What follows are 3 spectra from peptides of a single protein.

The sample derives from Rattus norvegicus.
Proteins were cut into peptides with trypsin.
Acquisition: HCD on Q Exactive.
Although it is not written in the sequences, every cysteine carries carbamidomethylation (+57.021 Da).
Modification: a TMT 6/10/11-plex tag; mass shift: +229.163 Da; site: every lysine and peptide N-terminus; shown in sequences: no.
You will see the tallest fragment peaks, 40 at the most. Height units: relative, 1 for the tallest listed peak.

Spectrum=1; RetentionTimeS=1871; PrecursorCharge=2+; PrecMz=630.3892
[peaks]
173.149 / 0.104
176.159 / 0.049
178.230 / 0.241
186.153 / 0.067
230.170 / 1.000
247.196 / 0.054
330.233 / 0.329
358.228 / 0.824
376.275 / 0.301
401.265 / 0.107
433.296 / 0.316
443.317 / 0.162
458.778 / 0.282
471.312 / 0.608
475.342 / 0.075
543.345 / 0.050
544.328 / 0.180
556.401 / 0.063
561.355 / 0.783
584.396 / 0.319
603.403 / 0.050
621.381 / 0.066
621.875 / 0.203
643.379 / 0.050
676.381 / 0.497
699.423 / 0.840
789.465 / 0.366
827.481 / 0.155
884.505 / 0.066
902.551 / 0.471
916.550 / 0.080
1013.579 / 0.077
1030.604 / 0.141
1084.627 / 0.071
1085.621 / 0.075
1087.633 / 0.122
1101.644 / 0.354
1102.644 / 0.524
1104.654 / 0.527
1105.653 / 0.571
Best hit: QLIDQGK
Est. probability: 99%
Labelled peaks: 230.170 cleaved tag; 330.233 a1; 358.228 b1; 376.275 y1; 433.296 y2; 443.317 a2; 471.312 b2; 543.345 y3-H2O; 544.328 y3-NH3; 556.401 a3; 561.355 y3; 584.396 b3; 621.381 prec-H2O++; 621.875 prec-NH3++; 676.381 y4; 699.423 b4; 789.465 y5; 827.481 b5; 884.505 b6; 902.551 y6

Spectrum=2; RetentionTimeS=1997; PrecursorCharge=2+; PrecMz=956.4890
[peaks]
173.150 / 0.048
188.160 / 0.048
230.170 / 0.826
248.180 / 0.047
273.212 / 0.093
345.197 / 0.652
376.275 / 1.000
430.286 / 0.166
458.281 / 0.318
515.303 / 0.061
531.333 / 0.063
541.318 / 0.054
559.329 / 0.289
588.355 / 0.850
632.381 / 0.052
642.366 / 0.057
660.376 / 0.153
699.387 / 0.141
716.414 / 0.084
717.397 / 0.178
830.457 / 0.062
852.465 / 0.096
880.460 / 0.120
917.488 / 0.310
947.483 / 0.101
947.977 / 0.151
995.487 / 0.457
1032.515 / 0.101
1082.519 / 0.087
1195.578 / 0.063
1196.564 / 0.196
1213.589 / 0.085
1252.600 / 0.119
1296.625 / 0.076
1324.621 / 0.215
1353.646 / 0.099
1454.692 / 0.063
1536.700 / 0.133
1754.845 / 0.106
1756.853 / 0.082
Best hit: DLTTGYDSNQPDK
Est. probability: 99%
Labelled peaks: 230.170 cleaved tag; 345.197 b1; 376.275 y1; 430.286 a2; 458.281 b2; 531.333 a3; 541.318 b3-H2O; 559.329 b3; 588.355 y3; 632.381 a4; 642.366 b4-H2O; 660.376 b4; 699.387 b5-H2O; 716.414 y4; 717.397 b5; 830.457 y5; 852.465 a6; 880.460 b6; 917.488 y6; 947.483 prec-H2O++; 947.977 prec-NH3++; 995.487 b7; 1032.515 y7; 1082.519 b8; 1195.578 y8; 1196.564 b9; 1252.600 y9; 1296.625 a10; 1324.621 b10; 1353.646 y10; 1454.692 y11; 1536.700 b12

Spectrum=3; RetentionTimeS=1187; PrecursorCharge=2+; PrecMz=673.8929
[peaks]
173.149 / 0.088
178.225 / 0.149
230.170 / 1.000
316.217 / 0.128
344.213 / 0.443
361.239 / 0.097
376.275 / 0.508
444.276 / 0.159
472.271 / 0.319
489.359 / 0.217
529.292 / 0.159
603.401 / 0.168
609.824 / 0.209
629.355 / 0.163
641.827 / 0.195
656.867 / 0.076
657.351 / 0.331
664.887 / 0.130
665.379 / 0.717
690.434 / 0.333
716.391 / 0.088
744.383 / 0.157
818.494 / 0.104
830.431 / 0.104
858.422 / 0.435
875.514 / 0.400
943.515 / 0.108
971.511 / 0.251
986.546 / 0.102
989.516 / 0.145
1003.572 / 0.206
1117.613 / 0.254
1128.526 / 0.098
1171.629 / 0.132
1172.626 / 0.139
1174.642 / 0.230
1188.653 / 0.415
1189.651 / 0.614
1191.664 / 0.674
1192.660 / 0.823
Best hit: NQGQSNLK
Est. probability: 99%
Labelled peaks: 230.170 cleaved tag; 316.217 a1; 344.213 b1; 376.275 y1; 444.276 a2; 472.271 b2; 489.359 y2; 529.292 b3; 603.401 y3; 629.355 a4; 657.351 b4; 664.887 prec-H2O++; 665.379 prec-NH3++; 690.434 y4; 716.391 a5; 744.383 b5; 818.494 y5; 830.431 a6; 858.422 b6; 875.514 y6; 943.515 a7; 971.511 b7; 986.546 y7-NH3; 1003.572 y7

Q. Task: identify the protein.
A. Phosphoglucomutase 2 (Pgm2, F7FLB2).

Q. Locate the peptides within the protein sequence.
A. NQGQSNLK (394-401), QLIDQGK (442-448), DLTTGYDSNQPDK (551-563).

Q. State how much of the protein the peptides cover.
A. They cover 4% of the protein, 28 of its 643 residues.